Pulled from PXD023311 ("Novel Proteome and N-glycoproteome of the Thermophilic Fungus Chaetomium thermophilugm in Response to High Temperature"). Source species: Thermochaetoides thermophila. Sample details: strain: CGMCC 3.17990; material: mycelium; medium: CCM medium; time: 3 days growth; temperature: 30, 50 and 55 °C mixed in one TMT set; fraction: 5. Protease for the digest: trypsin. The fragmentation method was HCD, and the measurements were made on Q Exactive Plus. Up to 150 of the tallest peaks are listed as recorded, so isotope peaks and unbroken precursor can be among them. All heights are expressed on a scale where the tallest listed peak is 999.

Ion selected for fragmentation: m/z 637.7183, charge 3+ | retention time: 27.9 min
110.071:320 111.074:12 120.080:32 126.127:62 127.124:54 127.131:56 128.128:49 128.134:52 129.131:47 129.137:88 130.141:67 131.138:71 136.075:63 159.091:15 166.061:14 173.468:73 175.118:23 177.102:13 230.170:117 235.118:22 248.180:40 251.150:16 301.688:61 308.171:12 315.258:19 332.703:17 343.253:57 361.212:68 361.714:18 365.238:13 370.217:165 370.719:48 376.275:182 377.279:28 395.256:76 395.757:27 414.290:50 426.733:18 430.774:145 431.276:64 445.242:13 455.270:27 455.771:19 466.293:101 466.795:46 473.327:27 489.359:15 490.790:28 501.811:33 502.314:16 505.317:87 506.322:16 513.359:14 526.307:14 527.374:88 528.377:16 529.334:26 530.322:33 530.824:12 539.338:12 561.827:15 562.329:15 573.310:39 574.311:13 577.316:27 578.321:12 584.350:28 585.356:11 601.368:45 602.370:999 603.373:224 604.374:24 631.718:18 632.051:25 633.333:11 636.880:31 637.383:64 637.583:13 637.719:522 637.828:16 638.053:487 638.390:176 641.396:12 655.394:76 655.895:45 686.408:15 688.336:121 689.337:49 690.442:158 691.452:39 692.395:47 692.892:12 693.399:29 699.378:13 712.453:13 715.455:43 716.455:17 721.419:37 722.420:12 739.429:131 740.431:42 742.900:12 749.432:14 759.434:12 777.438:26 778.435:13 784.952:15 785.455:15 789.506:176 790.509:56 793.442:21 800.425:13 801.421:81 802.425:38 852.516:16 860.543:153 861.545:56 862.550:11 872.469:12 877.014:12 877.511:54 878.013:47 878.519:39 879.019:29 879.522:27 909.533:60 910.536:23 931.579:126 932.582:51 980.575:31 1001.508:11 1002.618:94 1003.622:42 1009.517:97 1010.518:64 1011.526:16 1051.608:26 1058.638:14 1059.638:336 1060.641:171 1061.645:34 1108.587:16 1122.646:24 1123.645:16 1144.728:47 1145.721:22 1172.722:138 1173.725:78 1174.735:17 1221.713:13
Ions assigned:
110.071: H immonium
111.074: H immonium iso1
126.127: tag reporter
127.124: tag reporter
127.131: tag reporter
128.128: tag reporter
128.134: tag reporter
129.131: tag reporter
129.137: tag reporter
130.141: tag reporter
131.138: tag reporter
136.075: Y immonium
230.170: intact tag
235.118: internal HP
251.150: internal IH
301.688: y3 2+
308.171: internal GIH
315.258: a1
343.253: b1
361.212: y4-H2O 2+
361.714: y4-H2O 2+ iso1
370.217: y4 2+
370.719: y4 2+ iso1
376.275: y1
377.279: y1 iso1
414.290: b2
455.270: y6 2+
455.771: y6 2+ iso1
490.790: y7 2+
505.317: y2
506.322: y2 iso1
526.307: y8 2+
527.374: b3
528.377: b3 iso1
561.827: y9 2+
562.329: y9 2+ iso1
602.370: y3
603.373: y3 iso1
604.374: y3 iso2
631.718: p-H2O 3+
632.051: p-H2O 3+ iso1
637.719: p 3+
638.053: p 3+ iso1
638.390: p 3+ iso2
655.394: b11 2+
655.895: b11 2+ iso1
690.442: b4
691.452: b4 iso1
721.419: y4-H2O
722.420: y4-H2O iso1
739.429: y4
740.431: y4 iso1
749.432: y12 2+
759.434: b13-H2O 2+
784.952: y13 2+
785.455: y13 2+ iso1
789.506: b5
790.509: b5 iso1
852.516: y5
860.543: b6
861.545: b6 iso1
862.550: b6 iso2
909.533: y6
910.536: y6 iso1
931.579: b7
932.582: b7 iso1
980.575: y7
1002.618: b8
1003.622: b8 iso1
1051.608: y8
1059.638: b9
1060.641: b9 iso1
1061.645: b9 iso2
1122.646: y9
1123.645: y9 iso1
1144.728: a10
1172.722: b10
1173.725: b10 iso1
1174.735: b10 iso2
1221.713: y10
Plausible peptides:
1) [TMT6plex]-LALYVAAAGIHPEK[TMT6plex]	99%
Mods: a TMT 6/10/11-plex tag on the N-terminus and a TMT 6/10/11-plex tag on K14 | Precursor error: -3.4 ppm | Share of listed intensity explained: 76% | Taxon: Chaetomium thermophilum | Order taken from the database: none